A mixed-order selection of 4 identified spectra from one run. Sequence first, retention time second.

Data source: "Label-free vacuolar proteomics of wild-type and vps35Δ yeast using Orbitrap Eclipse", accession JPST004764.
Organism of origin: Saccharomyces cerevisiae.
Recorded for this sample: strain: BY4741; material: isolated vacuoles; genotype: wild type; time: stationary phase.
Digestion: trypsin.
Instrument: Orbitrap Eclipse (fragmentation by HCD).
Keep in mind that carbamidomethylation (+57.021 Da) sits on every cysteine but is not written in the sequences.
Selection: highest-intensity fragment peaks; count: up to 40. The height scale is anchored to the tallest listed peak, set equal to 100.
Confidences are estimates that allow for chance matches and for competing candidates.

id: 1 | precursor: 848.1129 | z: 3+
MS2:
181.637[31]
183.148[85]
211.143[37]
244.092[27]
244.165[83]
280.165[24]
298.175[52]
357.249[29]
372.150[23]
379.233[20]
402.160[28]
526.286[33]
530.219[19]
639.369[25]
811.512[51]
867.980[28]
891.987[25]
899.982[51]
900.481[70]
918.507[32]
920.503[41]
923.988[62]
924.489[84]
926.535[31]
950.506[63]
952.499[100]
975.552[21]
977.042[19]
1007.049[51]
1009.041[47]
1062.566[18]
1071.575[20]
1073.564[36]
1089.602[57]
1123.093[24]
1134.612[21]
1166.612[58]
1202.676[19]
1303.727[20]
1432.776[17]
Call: PLSVELGPGLM[Oxidation]ETIYDGIQRPLK
Match confidence: 0.90
Runners-up: nothing close
Marked peaks: a2 = 183.148; b2 = 211.143; b3-H2O = 280.165; b3 = 298.175; y3 = 357.249; b4-H2O = 379.233; b5 = 526.286; b6 = 639.369; y7 = 811.512; y16-CH4SO 2+ = 891.987; y17-CH4SO 2+ = 920.503; y16 2+ = 923.988; y16 2+ 13C = 924.489; y8 = 926.535; y17 2+ = 952.499; y18-CH4SO 2+ = 977.042; y18 2+ = 1009.041; y19 2+ = 1073.564; y9 = 1089.602; y20 2+ = 1123.093; y21-CH4SO 2+ = 1134.612; y21 2+ = 1166.612; y10 = 1202.676; y11 = 1303.727; y12 = 1432.776
Retention time: 59.5 min

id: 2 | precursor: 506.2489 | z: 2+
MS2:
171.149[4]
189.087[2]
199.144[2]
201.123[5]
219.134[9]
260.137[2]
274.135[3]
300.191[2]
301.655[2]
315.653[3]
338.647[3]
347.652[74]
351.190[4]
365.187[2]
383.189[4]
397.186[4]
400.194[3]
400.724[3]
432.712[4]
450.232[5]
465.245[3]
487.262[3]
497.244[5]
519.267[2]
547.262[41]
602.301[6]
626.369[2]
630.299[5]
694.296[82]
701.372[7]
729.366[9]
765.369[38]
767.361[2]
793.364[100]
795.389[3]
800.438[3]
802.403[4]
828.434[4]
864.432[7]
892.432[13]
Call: RGEGFM[Oxidation]VVT
Match confidence: 0.99
Runners-up: nothing close
Marked peaks: int. VV-CO = 171.149; int. VV = 199.144; y2-H2O = 201.123; y2 = 219.134; b5 2+ = 274.135; y3-H2O = 300.191; b6-H2O 2+ = 338.647; b6 2+ = 347.652; b7 2+ = 397.186; b4 = 400.194; precursor-H2O 2+ = 497.244; a5 = 519.267; b5 = 547.262; b6-CH4SO = 630.299; b6 = 694.296; b7-CH4SO = 729.366; a7 = 765.369; b7 = 793.364; b8-CH4SO = 828.434; b8 = 892.432
Retention time: 24.9 min

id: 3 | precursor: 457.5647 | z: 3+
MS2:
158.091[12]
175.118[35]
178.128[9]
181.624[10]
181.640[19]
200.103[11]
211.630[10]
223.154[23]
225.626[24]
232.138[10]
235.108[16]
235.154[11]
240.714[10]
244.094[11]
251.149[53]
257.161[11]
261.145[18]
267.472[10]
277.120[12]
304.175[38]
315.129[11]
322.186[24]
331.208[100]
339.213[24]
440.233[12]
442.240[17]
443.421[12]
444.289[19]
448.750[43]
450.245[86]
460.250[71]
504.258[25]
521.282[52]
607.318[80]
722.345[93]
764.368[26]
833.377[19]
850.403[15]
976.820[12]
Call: HLAQAQDFEGVR
Match confidence: 0.99
Runners-up: nothing close
Marked peaks: y1-NH3 = 158.091; y1 = 175.118; int. AQ = 200.103; a2 = 223.154; b4 2+ = 225.626; int. QD = 244.094; b2 = 251.149; y2-NH3 = 257.161; b5 2+ = 261.145; int. FE = 277.120; b3-H2O = 304.175; int. AQD = 315.129; b3 = 322.186; y3 = 331.208; y4-H2O = 442.240; b4 = 450.245; y4 = 460.250; b5-NH3 = 504.258; b5 = 521.282; y5 = 607.318; y6 = 722.345; b7 = 764.368; y7-NH3 = 833.377; y7 = 850.403
Retention time: 21.4 min

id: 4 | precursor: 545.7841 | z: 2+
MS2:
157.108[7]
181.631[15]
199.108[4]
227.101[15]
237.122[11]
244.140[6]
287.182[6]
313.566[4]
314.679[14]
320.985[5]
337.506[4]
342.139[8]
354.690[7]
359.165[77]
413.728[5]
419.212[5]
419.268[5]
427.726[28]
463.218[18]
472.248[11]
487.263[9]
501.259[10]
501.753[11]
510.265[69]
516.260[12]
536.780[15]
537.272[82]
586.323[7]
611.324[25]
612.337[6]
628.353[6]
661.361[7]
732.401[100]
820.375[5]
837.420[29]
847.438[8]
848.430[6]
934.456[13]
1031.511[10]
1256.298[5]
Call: RSDLRPEFA
Match confidence: 0.99
Runners-up: nothing close
Marked peaks: int. PE-CO = 199.108; int. PE = 227.101; y2 = 237.122; b2 = 244.140; b5 2+ = 314.679; b3-NH3 = 342.139; b6-NH3 2+ = 354.690; b3 = 359.165; b7-NH3 2+ = 419.212; b7 2+ = 427.726; y4 = 463.218; b4 = 472.248; b8 2+ = 501.259; precursor-H2O 2+ = 536.780; precursor-NH3 2+ = 537.272; b5-NH3 = 611.324; b5 = 628.353; y6 = 732.401; b7-NH3 = 837.420; y8 = 934.456
Retention time: 19.8 min